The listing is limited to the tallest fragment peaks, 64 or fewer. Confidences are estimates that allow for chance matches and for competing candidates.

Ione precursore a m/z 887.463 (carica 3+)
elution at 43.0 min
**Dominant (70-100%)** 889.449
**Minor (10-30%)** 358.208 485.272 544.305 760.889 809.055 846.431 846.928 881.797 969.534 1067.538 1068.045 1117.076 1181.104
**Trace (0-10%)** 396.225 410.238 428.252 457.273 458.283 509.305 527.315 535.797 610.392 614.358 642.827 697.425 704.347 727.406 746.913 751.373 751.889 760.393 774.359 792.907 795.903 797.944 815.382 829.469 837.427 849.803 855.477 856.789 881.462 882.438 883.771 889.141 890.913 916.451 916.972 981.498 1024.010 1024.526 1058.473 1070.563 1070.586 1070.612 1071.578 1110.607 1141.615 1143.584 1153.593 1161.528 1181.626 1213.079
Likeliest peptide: LSVGAVSSKPTT[+79.9663]PTIATPQTVSVPNK
Certainty: about even, 55%
Other candidates: LSVGAVSSKPT[+79.9663]TPTIATPQTVSVPNK (less likely, 15%); LSVGAVSSKPTTPT[+79.9663]IATPQTVSVPNK (less likely, 15%)
From protein: Transcription initiation factor TFIID subunit 9B (TAF9B, Q9HBM6)
Protein positions: 146-171
Species: Homo sapiens
Measured neutral mass: 2659.367 Da
Annotation for the first candidate: 358.208 = y3 | 410.238 = b5-H2O | 428.252 = b5 | 457.273 = y4 | 485.272 = y9++ | 509.305 = b6-H2O | 527.315 = b6 | 535.797 = y10++ | 544.305 = y5 | 614.358 = b7 | 727.406 = y7-NH3 | 746.913 = b16-H3PO4++ | 751.373 = b15-H2O++ | 751.889 = b15-NH3++ | 760.393 = b15++ | 795.903 = b16++ | 829.469 = b9 | 837.427 = b17-H2O++ | 846.431 = b17++ | 846.928 = b17++ iso1 | 881.462 = precursor-H2O+++ | 881.797 = precursor-NH3+++ | 916.451 = y17++ | 969.534 = y9 | 1024.010 = y19++ | 1067.538 = y20++ | 1068.045 = y20++ iso1 | 1070.586 = y10 | 1110.607 = b12-H3PO4 | 1117.076 = y21++ | 1141.615 = y11 | 1143.584 = b23-NH3++ | 1181.104 = y23++

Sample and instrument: The material is from Homo sapiens. The proteins underwent trypsin digestion. Instrument | autoflex.